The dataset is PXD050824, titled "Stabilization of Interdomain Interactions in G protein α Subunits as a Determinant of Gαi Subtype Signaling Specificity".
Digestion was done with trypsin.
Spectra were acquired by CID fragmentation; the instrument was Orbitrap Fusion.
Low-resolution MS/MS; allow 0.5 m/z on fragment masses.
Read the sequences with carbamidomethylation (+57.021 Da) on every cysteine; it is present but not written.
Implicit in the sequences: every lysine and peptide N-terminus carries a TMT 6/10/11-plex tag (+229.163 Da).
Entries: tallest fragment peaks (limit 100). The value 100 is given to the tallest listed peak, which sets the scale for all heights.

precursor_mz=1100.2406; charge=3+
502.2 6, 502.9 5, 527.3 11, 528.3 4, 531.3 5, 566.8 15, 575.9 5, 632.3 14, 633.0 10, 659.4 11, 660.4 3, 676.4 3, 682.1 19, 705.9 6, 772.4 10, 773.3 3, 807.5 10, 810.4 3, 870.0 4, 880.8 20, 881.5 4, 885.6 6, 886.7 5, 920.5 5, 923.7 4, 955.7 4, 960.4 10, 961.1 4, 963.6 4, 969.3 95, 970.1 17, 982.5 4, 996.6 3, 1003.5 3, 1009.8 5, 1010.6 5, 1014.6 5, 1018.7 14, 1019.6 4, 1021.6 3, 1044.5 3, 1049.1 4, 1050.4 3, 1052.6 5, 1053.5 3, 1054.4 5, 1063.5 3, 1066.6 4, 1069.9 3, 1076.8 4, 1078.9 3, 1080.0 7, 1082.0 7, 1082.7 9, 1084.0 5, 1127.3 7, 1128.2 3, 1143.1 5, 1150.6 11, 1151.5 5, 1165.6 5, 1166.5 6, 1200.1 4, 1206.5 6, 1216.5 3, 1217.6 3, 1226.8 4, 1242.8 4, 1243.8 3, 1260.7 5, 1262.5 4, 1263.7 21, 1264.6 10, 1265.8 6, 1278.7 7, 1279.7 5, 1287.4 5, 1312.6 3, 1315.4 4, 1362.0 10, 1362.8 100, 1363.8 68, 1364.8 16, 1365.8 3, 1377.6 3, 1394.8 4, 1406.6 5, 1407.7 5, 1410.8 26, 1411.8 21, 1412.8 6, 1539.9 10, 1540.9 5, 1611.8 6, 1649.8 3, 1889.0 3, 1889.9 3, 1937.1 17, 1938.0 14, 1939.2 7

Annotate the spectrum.
531.3 y4+
659.4 y5+ +Q
772.4 y6+ +L
885.6 y7+ +L
1014.6 y8+ +E
1242.8 y10+ +DL
1410.8 y12+ +PA
705.9 y12++
1539.9 y13+ +E
870.0 y15++ +QA
1937.1 y17+ +PT
969.3 y17++
1018.7 y18++ +V
676.4 b4+
807.5 b5+ +M
1021.6 b7+ +LT
1150.6 b8+ +E
1263.7 b9+ +L
632.3 b9++
1362.8 b10+ +V
682.1 b10++
880.8 b14++
1889.0 b15+ +E
1143.1 b19++
996.6 y8-H2O+
660.4 y5+ 13C
773.3 y6+ 13C
1151.5 b8+ 13C
1243.8 y10+ 13C
1264.6 b9+ 13C
1363.8 b10+ 13C
1411.8 y12+ 13C
1540.9 y13+ 13C
1889.9 b15+ 13C
1938.0 y17+ 13C

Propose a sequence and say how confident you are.
VMSEMLTELVPTQAEPADLELLQELNR
Posterior probability: 99%

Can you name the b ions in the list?
b4, b5, b7, b8, b9, b10, b14, b15 and b19.